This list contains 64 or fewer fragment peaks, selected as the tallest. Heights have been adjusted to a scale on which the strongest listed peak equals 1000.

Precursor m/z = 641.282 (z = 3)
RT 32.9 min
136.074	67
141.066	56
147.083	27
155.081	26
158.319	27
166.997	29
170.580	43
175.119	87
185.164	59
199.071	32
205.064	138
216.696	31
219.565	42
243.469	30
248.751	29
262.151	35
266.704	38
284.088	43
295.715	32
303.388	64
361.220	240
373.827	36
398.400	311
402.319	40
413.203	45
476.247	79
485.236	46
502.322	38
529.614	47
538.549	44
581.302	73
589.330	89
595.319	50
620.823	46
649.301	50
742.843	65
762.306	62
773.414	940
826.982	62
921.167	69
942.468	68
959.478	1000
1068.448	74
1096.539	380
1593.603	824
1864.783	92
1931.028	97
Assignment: M[+15.9949]GSEQNYHGEPSLDVSR
Probability correct: 99%
Modified residues: oxidation on M1; Chemical formula: C78H120N24O31S; Bond coverage: 9 of 16; Protein: Adducin related protein (G4V7X9); Species: Schistosoma mansoni; Neutral mass: 1920.824 Da; Residues the ladder does not order: M1-G2, S3-Y7, G9-E10, P11-S12
Peak labels: 136.074 imm. Y, 141.066 b2-CH4SO, 175.119 y1, 205.064 b2, 262.151 y2, 361.220 y3, 413.203 int. PSLD, 476.247 y4, 589.330 y5, 742.843 y13-NH3²⁺, 762.306 b7-CH4SO, 773.414 y7, 959.478 y9, 1096.539 y10

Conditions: This one is from Schistosoma mansoni. Experimental condition: material: esophageal fragment of adult worm; time: adult, 45 days after mouse infection. Enzyme used for proteolysis: trypsin. Which instrument? Q Exactive HF.